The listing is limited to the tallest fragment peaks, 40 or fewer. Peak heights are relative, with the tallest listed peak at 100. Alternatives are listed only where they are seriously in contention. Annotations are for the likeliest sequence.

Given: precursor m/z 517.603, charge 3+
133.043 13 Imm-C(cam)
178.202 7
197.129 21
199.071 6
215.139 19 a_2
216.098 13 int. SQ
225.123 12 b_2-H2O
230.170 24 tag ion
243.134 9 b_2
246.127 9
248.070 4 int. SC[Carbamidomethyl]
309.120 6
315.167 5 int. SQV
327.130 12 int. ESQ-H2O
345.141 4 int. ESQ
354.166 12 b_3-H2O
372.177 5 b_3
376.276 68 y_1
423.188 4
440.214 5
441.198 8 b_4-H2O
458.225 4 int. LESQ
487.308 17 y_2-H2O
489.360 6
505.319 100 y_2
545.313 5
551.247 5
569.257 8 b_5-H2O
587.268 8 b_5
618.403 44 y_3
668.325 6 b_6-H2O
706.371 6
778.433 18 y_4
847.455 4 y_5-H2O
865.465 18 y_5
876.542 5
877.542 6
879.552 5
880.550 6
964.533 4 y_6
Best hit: ELESQVSC[Carbamidomethyl]LEK[TMT6plex]
Estimated confidence: 99%
Also possible: nothing close
Mods: carbamidomethylation on C8 and a TMT 6/10/11-plex tag on K11
Theoretical neutral mass: 1549.7861 Da
Explained intensity: 81%
Bonds covered: 8 of 10
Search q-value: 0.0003
Taxon: Mus musculus
Observed mass: 1549.787 Da

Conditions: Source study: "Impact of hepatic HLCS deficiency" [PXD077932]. Sampled organism(s): Mus musculus. Sample conditions: run type: fraction series; material: liver; genotype: Hlcs floxed; time: 24 h fasted; tmt mix: eGFP-injected control and iCre-injected Hlcs liver knockout; fraction: 6. Digestion protease: trypsin. Instrument: Orbitrap Fusion Lumos (fragmentation by HCD).